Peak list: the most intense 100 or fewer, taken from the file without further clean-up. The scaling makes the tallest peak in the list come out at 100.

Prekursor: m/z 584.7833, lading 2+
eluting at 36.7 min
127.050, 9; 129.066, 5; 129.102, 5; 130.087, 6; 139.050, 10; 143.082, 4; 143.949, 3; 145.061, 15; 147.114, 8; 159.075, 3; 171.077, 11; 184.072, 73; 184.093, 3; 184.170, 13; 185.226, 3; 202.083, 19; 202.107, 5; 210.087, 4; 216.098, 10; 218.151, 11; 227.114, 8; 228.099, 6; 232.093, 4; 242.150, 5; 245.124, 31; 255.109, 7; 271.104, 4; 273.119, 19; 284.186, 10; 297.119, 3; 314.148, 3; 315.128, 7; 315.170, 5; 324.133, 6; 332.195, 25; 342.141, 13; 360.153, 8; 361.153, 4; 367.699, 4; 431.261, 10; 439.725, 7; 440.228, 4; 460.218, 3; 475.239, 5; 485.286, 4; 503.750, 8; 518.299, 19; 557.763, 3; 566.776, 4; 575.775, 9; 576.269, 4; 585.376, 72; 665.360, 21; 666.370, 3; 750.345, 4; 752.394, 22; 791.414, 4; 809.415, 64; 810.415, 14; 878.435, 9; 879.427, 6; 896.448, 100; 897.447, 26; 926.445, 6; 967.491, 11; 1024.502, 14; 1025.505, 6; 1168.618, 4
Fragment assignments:
b2-H2O 127.050
internal-GA 129.066
y1-H2O 129.102
y1-NH3 130.087
b2 145.061
y1 147.114
b3-H2O 184.072
b3 202.083
internal-SGA 216.098
y2 218.151
internal-SGS 232.093
a4 245.124
b4-H2O 255.109
b4 273.119
y3-NH3 315.170
y3 332.195
b5-H2O 342.141
b5 360.153
b5 13C 361.153
y7-H2O++ 367.699
y4 431.261
y9-H2O++ 439.725
y9-H2O++ 13C 440.228
y10-H2O++ 475.239
y11-H2O++ 503.750
y5 518.299
prec-H2O++ 575.775
prec-NH3++ 576.269
y6 665.360
y6 13C 666.370
y7 752.394
y8-H2O 791.414
y8 809.415
y8 13C 810.415
y9-H2O 878.435
y9-NH3 879.427
y9 896.448
y9 13C 897.447
y10 967.491
y11 1024.502
y11 13C 1025.505
Matches:
1) GSGASGSFSVNAK	99%
Modified residues: none
Error: +0.0 ppm
Share of listed intensity explained: 75%
Bonds covered: 11 of 12
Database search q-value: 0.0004
Organism: Hypsibius exemplaris
Residues the ladder does not order: G1-S2

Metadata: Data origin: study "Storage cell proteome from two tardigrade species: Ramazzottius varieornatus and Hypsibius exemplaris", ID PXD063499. The study's record names Ramazzottius varieornatus and Hypsibius exemplaris. Sample conditions: material: storage cells; treatment: starved 48 h. The digest was prepared with trypsin. The instrument was Orbitrap Exploris 480, and the fragmentation method was HCD.